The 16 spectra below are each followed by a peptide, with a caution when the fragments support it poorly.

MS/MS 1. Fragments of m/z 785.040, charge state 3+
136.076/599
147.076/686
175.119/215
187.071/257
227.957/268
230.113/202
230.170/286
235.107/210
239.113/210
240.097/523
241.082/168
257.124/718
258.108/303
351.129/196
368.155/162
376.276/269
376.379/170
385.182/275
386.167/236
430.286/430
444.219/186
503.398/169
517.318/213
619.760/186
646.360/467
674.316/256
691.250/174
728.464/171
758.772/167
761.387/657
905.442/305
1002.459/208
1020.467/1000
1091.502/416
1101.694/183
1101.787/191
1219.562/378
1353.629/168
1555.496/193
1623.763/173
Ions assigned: y1 +Q at 147.076 | b2 +[TMT6plex]-SI at 430.286 | b3 +S at 517.318 | b4 +E at 646.360 | b5 +D at 761.387 | b7 +GS at 905.442 | b8 +D at 1020.467 | b9 +A at 1091.502 | b10 +Q at 1219.562 | y2-18 at 257.124 | y2-17 at 258.108 | y3-18 at 385.182 | y3-17 at 386.167 | b8-18 at 1002.459 | internal-DA at 187.071 | internal-AY at 235.107 | imm. Y at 136.076 | intact tag at 230.170
Top candidate: [TMT6plex]-SISEDGSDAQQLAYAGQQQQ
Est. probability: 90%
Chemical formula: C94[13C]4H154N27[15N]O39
Calculated mass: 2352.1033 Da
Species: Drosophila melanogaster
Observed mass: 2352.098 Da

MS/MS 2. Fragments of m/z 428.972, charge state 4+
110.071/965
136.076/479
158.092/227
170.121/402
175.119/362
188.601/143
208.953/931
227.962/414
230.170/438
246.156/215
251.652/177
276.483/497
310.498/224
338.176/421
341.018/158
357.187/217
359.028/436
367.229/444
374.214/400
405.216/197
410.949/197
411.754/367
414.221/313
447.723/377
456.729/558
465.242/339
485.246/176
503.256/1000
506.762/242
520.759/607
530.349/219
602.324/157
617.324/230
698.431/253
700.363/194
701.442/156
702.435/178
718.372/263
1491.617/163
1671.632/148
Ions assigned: y1 +R at 175.119 | y2 +A at 246.156 | y3 +Q at 374.214 | y4 +E at 503.256 | y5 +V at 602.324 | b1 +[TMT6plex]-H at 367.229 | b3 +YS at 617.324 | b4 +T at 718.372 | b6^2+ +HG at 456.729 | b7^2+ +Q at 520.759 | y1-17 at 158.092 | y3-17 at 357.187 | y4-18 at 485.246 | b4-18 at 700.363 | b6-18^2+ at 447.723 | imm. H at 110.071 | imm. Y at 136.076 | intact tag at 230.170
Top candidate: [TMT6plex]-HYSTHGQAVEQAR
Est. probability: 99%
Chemical formula: C70[13C]4H114N23[15N]O23
Calculated mass: 1711.8593 Da
Species: Drosophila melanogaster
Observed mass: 1711.859 Da

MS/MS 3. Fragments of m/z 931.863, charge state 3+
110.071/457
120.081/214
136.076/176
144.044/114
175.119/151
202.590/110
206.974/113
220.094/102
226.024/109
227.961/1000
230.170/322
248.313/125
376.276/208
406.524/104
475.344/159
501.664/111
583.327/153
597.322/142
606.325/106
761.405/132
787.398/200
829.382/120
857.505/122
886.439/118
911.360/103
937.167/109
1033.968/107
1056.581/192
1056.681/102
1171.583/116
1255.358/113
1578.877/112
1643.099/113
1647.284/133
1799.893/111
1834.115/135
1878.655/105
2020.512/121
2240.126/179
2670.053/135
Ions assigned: y1 +K[TMT6plex] at 376.276 | y2 +V at 475.344 | b5 at 787.398 | b8 +IVG at 1056.581 | b9^2+ +H at 597.322 | b12^2+ +LQS at 761.405 | imm. H at 110.071 | intact tag at 230.170
Top candidate: [TMT6plex]-EALEDIVGHLQSQLSIQLDVK[TMT6plex]
Est. probability: 90%
Chemical formula: C118[13C]8H211N29[15N]2O39
Calculated mass: 2792.5690 Da
Species: Drosophila melanogaster
Observed mass: 2792.567 Da

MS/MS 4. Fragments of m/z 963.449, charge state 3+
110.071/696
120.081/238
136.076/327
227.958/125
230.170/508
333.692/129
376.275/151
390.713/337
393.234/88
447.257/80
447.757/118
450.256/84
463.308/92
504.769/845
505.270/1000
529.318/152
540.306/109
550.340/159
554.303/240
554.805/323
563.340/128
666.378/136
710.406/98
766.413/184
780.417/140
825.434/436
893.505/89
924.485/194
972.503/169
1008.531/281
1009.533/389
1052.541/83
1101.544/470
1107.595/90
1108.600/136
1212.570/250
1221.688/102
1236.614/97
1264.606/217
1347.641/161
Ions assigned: y1 +K[TMT6plex] at 376.275 | y2 +S at 463.308 | y3 +S at 550.340 | y5 +SE at 766.413 | y7 +GT at 924.485 | y8 +Q at 1052.541 | y9 +C[Carbamidomethyl] at 1212.570 | b1 +[TMT6plex]-Y at 393.234 | b2 +G at 450.256 | b3 +L at 563.340 | b4 +F at 710.406 | b5 +D at 825.434 | b6 +F at 972.503 | b7 +E at 1101.544 | b8 +Y at 1264.606 | b9-64 at 1347.641 | a8 at 1236.614 | imm. H at 110.071 | imm. F at 120.081 | imm. Y at 136.076 | intact tag at 230.170
Top candidate: [TMT6plex]-YGLFDFEYM[Oxidation]HQC[Carbamidomethyl]QGTSESSK[TMT6plex]
Est. probability: 99%
Chemical formula: C121[13C]8H188N28[15N]2O41S2
Calculated mass: 2887.3199 Da
Species: Drosophila melanogaster
Observed mass: 2887.325 Da

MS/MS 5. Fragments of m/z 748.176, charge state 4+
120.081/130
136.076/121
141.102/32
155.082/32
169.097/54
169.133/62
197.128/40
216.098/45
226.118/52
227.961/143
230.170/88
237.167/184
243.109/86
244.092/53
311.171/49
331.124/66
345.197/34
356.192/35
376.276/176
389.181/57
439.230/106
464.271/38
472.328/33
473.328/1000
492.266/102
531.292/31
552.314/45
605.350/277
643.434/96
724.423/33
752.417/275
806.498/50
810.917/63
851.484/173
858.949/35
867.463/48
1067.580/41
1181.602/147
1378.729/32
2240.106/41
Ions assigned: y1 +K[TMT6plex] at 376.276 | y2 +P at 473.328 | y2^2+ at 237.167 | y4 +GI at 643.434 | y5 +Y at 806.498 | b1 +[TMT6plex]-D at 345.197 | b2 +F at 492.266 | b3 +L at 605.350 | b4 +F at 752.417 | b5 +V at 851.484 | b8 +SQD at 1181.602 | a2 at 464.271 | a4 at 724.423 | internal-PA-28 at 141.102 | internal-GP at 155.082 | internal-PA at 169.097 | internal-PV-28 at 169.133 | internal-PV at 197.128 | internal-SQ at 216.098 | internal-GPA at 226.118 | internal-NQ at 243.109 | internal-QD at 244.092 | internal-PVN at 311.171 | internal-SQD at 331.124 | internal-NQL at 356.192 | internal-GPAY at 389.181 | internal-PVNQ at 439.230 | internal-PVNQL at 552.314 | imm. F at 120.081 | imm. Y at 136.076 | intact tag at 230.170
Top candidate: [TMT6plex]-DFLFVSQDPVNQLLLGPAYGIPK[TMT6plex]
Est. probability: 90%
Chemical formula: C136[13C]8H223N29[15N]2O37
Calculated mass: 2988.6730 Da
Species: Drosophila melanogaster
Observed mass: 2988.675 Da

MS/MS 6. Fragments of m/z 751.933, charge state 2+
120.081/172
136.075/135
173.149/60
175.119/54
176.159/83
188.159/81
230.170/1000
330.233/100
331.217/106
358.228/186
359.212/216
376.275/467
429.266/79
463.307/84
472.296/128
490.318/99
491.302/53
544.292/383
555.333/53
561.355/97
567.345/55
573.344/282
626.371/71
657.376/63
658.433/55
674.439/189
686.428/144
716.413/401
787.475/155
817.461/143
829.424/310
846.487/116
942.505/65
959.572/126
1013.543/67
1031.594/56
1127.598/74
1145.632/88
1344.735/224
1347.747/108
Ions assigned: y1 +K[TMT6plex] at 376.275 | y2 +N at 490.318 | y3 +A at 561.355 | y4 +L at 674.439 | y6 +GD at 846.487 | y7 +I at 959.572 | y9 +AD at 1145.632 | b1 +[TMT6plex]-Q at 358.228 | b2 +A at 429.266 | b3 +D at 544.292 | b4 +I at 657.376 | b6 +GD at 829.424 | b7 +L at 942.505 | b8 +A at 1013.543 | b9 +N at 1127.598 | a1 at 330.233 | intact tag at 230.170
Top candidate: [TMT6plex]-QADIGDLANK[TMT6plex]
Est. probability: 99%
Chemical formula: C59[13C]8H113N15[15N]2O21
Calculated mass: 1501.8506 Da
Observed mass: 1501.851 Da

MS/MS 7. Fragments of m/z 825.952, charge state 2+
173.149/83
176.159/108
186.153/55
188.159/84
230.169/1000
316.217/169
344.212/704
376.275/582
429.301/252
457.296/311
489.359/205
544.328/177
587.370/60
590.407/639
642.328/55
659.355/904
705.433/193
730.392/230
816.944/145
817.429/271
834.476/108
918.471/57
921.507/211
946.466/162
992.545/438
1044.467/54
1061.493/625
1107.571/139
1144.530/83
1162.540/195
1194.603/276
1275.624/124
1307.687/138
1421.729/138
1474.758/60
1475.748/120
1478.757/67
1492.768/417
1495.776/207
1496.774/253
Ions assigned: y1 +K[TMT6plex] at 376.275 | y2 +L at 489.359 | y3 +T at 590.407 | y4 +D at 705.433 | y5 +E at 834.476 | y6 +S at 921.507 | y7 +A at 992.545 | y8 +D at 1107.571 | y9 +S at 1194.603 | y10 +L at 1307.687 | b1 +[TMT6plex]-N at 344.212 | b2 +L at 457.296 | b3 +S at 544.328 | b4 +D at 659.355 | b5 +A at 730.392 | b6 +S at 817.429 | b7 +E at 946.466 | b8 +D at 1061.493 | b9 +T at 1162.540 | b10 +L at 1275.624 | b4-17 at 642.328 | b8-17 at 1044.467 | b9-18 at 1144.530 | a1 at 316.217 | a2 at 429.301 | a7 at 918.471 | prec-18^2+ at 816.944 | intact tag at 230.169
Top candidate: [TMT6plex]-NLSDASEDTLK[TMT6plex]
Est. probability: 99%
Chemical formula: C64[13C]8H121N15[15N]2O26
Calculated mass: 1649.8878 Da
Observed mass: 1649.889 Da

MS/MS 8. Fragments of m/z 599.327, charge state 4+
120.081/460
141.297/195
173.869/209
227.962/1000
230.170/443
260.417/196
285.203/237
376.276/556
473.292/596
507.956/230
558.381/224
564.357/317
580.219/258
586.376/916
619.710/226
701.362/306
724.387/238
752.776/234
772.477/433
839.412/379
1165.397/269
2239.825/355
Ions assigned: y1 +K[TMT6plex] at 376.276 | y3 +ST at 564.357 | y4 +C[Carbamidomethyl] at 724.387 | y5 +D at 839.412 | b3 +[TMT6plex]-SGV at 473.292 | b4 +L at 586.376 | b6 +VS at 772.477 | a4 at 558.381 | intact tag at 230.170
Top candidate: [TMT6plex]-SGVLVSLSEQNLVDC[Carbamidomethyl]STK[TMT6plex]
Est. probability: 90%
Chemical formula: C96[13C]8H178N24[15N]2O35S
Calculated mass: 2393.2878 Da
Observed mass: 2393.279 Da

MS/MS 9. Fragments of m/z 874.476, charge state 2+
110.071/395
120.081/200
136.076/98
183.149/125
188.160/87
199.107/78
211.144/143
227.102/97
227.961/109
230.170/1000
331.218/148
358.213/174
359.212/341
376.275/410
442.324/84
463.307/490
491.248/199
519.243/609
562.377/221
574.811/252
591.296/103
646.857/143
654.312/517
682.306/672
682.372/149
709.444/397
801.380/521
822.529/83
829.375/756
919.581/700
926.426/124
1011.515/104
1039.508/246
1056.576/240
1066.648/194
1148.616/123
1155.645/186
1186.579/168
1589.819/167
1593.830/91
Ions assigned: y1 +K[TMT6plex] at 376.275 | y2 +S at 463.307 | y3 +V at 562.377 | y4 +F at 709.444 | y5 +I at 822.529 | y6 +P at 919.581 | y7 +F at 1066.648 | b1 +[TMT6plex]-E at 359.212 | b2 +C[Carbamidomethyl] at 519.243 | b3 +Y at 682.306 | b4 +F at 829.375 | b5 +P at 926.426 | b6 +I at 1039.508 | b7 +F at 1186.579 | a1 at 331.218 | a2 at 491.248 | a3 at 654.312 | a4 at 801.380 | a6 at 1011.515 | internal-PI-28 at 183.149 | internal-PI at 211.144 | internal-FPI at 358.213 | imm. F at 120.081 | imm. Y at 136.076 | intact tag at 230.170
Top candidate: [TMT6plex]-EC[Carbamidomethyl]YFPIFVSK[TMT6plex]
Est. probability: 99%
Chemical formula: C78[13C]8H128N14[15N]2O20S
Calculated mass: 1746.9421 Da
Observed mass: 1746.937 Da

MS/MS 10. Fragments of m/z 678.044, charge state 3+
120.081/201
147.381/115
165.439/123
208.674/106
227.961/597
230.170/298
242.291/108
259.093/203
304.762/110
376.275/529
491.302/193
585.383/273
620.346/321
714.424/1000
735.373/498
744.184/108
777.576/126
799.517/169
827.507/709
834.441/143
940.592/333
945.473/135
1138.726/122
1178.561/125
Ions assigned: y1 +K[TMT6plex] at 376.275 | y2 +D at 491.302 | y3 +E at 620.346 | y4 +D at 735.373 | y5 +V at 834.441 | b3 +[TMT6plex]-ILE at 585.383 | b4 +E at 714.424 | b5 +L at 827.507 | b6 +I at 940.592 | y6-18 at 945.473 | a5 at 799.517 | internal-EE at 259.093 | intact tag at 230.170
Top candidate: [TMT6plex]-ILEELIEEVDEDK[TMT6plex]
Est. probability: 99%
Chemical formula: C84[13C]8H152N16[15N]2O32
Calculated mass: 2031.1029 Da
Species: Drosophila melanogaster
Observed mass: 2031.110 Da

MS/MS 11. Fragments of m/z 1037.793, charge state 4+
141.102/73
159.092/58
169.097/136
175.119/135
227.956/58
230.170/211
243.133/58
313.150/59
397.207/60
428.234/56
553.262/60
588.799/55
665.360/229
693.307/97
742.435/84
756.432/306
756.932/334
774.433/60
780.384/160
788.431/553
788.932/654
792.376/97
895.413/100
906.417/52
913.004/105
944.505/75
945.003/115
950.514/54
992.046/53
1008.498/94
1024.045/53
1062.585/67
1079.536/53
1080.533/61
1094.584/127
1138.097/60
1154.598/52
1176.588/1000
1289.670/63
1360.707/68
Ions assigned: y1 +R at 175.119 | y5 at 665.360 | y6 +D at 780.384 | y7 +D at 895.413 | y8 +L at 1008.498 | y9 +A at 1079.536 | y10 +P at 1176.588 | y10^2+ at 588.799 | y11 +I at 1289.670 | y12 +A at 1360.707 | b4 at 693.307 | b5 +V at 792.376 | b6 +N at 906.417 | b10^2+ at 788.431 | b13^2+ +PSQ at 944.505 | b2-64 at 428.234 | b9-64 at 1154.598 | internal-PA-28 at 141.102 | internal-PA at 169.097 | internal-LE at 243.133 | internal-PSQ at 313.150 | internal-PALD at 397.207 | imm. W at 159.092 | intact tag at 230.170 | b10^2+ M+1 at 788.932 | b13^2+ M+1 at 945.003 | y9 M+1 at 1080.533
Top candidate: [TMT6plex]-M[Oxidation]DNSVNQALK[TMT6plex]PSQWLSGSQLEAIPALDDFTIER
Est. probability: 90%
Chemical formula: C176[13C]8H293N45[15N]2O59S
Calculated mass: 4147.1302 Da
Species: Drosophila melanogaster
Observed mass: 4147.143 Da

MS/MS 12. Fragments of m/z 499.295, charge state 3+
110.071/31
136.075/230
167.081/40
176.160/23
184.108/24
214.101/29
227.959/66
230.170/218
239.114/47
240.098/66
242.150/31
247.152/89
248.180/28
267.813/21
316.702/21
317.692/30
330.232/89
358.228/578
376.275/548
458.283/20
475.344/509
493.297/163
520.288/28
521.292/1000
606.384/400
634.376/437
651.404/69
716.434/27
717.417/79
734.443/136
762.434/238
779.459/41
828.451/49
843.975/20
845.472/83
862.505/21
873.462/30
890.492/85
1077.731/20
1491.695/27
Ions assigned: y1 +K[TMT6plex] at 376.275 | y2 +V at 475.344 | y3 +M at 606.384 | y4 +Q at 734.443 | y5 +Q at 862.505 | b1 +[TMT6plex]-Q at 358.228 | b2 +Y at 521.292 | b3 +L at 634.376 | b4 +Q at 762.434 | b5 +Q at 890.492 | y4-18 at 716.434 | y4-17 at 717.417 | y5-17 at 845.472 | b5-17 at 873.462 | a1 at 330.232 | internal-LQ at 242.150 | imm. Y at 136.075 | intact tag at 230.170
Top candidate: [TMT6plex]-QYLQQMVK[TMT6plex]
Est. probability: 99%
Chemical formula: C62[13C]8H116N14[15N]2O17S
Calculated mass: 1494.8634 Da
Species: Drosophila melanogaster
Observed mass: 1494.863 Da

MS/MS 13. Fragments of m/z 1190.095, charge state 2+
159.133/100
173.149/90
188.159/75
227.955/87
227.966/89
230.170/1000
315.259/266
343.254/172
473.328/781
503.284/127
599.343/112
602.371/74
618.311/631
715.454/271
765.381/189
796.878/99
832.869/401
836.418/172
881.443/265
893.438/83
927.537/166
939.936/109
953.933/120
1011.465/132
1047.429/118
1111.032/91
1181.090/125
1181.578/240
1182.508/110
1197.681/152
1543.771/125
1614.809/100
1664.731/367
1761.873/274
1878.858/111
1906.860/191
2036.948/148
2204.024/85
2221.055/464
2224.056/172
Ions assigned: y2 +PK[TMT6plex] at 473.328 | y3 +E at 602.371 | y4 +L at 715.454 | y6 +PD at 927.537 | y8 +NR at 1197.681 | y8^2+ at 599.343 | y11 +GC[Carbamidomethyl]E at 1543.771 | y12 +A at 1614.809 | y13 +F at 1761.873 | y13^2+ at 881.443 | y15 +C[Carbamidomethyl]D at 2036.948 | b1 +[TMT6plex]-I at 343.254 | b2 +C[Carbamidomethyl] at 503.284 | b3 +D at 618.311 | b4 +F at 765.381 | b5 +A at 836.418 | b6 +G at 893.438 | b8 +C[Carbamidomethyl]E at 1182.508 | b12 at 1664.731 | b12^2+ at 832.869 | b14 +LE at 1906.860 | b14^2+ at 953.933 | a1 at 315.259 | a14 at 1878.858 | prec-18^2+ at 1181.090 | prec-17^2+ at 1181.578 | intact tag at 230.170
Top candidate: [TMT6plex]-IC[Carbamidomethyl]DFAGC[Carbamidomethyl]ENRPDLEPK[TMT6plex]
Est. probability: 99%
Chemical formula: C96[13C]8H165N25[15N]2O32S2
Calculated mass: 2378.1764 Da
Species: Drosophila melanogaster
Observed mass: 2378.175 Da

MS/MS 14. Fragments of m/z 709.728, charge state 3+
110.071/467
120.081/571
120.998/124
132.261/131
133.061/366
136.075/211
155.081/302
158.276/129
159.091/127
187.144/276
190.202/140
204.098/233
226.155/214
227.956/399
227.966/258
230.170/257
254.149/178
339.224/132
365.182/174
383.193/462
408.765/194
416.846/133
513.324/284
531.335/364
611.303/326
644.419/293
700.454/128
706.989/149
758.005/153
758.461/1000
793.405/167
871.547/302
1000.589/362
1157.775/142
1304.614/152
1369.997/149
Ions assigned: y1 +N at 133.061 | y2 +A at 204.098 | b3 +[TMT6plex]-ITS at 531.335 | b4 +I at 644.419 | b5 +N at 758.461 | b6 +I at 871.547 | b7 +E at 1000.589 | b3-18 at 513.324 | internal-PGV at 254.149 | internal-EPGV at 383.193 | internal-PGVEVE at 611.303 | intact tag at 230.170
Top candidate: [TMT6plex]-ITSINIEPGVEVEVTIAN
Est. probability: 90%
Chemical formula: C91[13C]4H160N21[15N]O32
Calculated mass: 2126.1674 Da
Species: Drosophila melanogaster
Observed mass: 2126.162 Da

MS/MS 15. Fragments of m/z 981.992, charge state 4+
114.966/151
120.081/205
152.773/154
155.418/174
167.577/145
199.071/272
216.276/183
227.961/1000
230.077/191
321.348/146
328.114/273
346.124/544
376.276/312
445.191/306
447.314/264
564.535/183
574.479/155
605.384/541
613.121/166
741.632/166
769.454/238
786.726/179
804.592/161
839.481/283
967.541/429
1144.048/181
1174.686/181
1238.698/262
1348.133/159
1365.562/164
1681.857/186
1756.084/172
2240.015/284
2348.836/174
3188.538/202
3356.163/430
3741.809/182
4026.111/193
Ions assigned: y1 +K[TMT6plex] at 376.276 | y2 +A at 447.314 | y4 +GT at 605.384 | y6 +AY at 839.481 | y8 +GA at 967.541 | y11 +SAL at 1238.698 | b3 +[Acetyl]-SSE at 346.124 | b4 +V at 445.191 | b2-18 at 199.071 | b3-18 at 328.114 | imm. F at 120.081
Top candidate: [Acetyl]-SSEVSSDNPIYGPFFGVMGAASAIIFSALGAAYGTAK[TMT6plex]
Est. probability: 60%
Observed mass: 3923.939 Da

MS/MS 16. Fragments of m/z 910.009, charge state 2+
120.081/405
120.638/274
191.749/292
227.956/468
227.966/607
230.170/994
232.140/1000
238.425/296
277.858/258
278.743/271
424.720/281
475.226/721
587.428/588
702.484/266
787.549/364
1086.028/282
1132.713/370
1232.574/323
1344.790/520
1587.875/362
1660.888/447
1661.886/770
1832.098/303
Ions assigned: y2 +GR at 232.140 | y4 +QD at 475.226 | b1 +[TMT6plex]-K[TMT6plex] at 587.428 | b6 at 1132.713 | b8 +PD at 1344.790 | b10 +QD at 1587.875 | a3 at 787.549 | imm. F at 120.081 | intact tag at 230.170
Top candidate: [TMT6plex]-K[TMT6plex]VEFGLPDQDGR
Est. probability: 90%
Chemical formula: C75[13C]8H133N19[15N]2O24
Calculated mass: 1818.0041 Da
Species: Drosophila melanogaster
Observed mass: 1818.003 Da

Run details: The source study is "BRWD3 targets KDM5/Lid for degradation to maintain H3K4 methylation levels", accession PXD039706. Organism of origin: Drosophila melanogaster. Recorded for this sample: material: embryos; time: 18-24 h after egg laying; extract: anti-HA immunoprecipitation; mixed conditions: BRWD3-HA IP and Oregon-R control IP, 3 replicates each. Digested with trypsin. Instrument: Orbitrap Fusion; fragmentation: HCD.